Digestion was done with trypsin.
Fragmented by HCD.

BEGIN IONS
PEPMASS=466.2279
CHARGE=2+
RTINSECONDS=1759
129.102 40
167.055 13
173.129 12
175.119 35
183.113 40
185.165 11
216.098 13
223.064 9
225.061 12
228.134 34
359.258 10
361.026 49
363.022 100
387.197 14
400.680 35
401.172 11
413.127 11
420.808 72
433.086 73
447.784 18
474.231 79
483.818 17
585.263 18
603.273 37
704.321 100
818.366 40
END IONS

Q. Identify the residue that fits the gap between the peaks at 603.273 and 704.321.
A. With a residue mass of 101.048, threonine (T) matches the gap of 101.048.

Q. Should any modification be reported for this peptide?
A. No reportable modification.

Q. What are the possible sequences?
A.
- LNTESPDR (prob. 99%)

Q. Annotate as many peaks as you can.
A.
| m/z | ion |
|---|---|
| 175.119 | y1 |
| 387.197 | y3 |
| 474.231 | y4 |
| 603.273 | y5 |
| 704.321 | y6 |
| 818.366 | y7 |
| 228.134 | b2 |
| 585.263 | y5-H2O |
| 400.680 | y7-H2O^2 |
| 401.172 | y7-NH3^2 |
| 216.098 | internal NT |

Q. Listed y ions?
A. y1, y3, y4, y5, y6 and y7.

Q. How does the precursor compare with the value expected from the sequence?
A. Theoretical m/z 466.2276; mass error +0.6 ppm.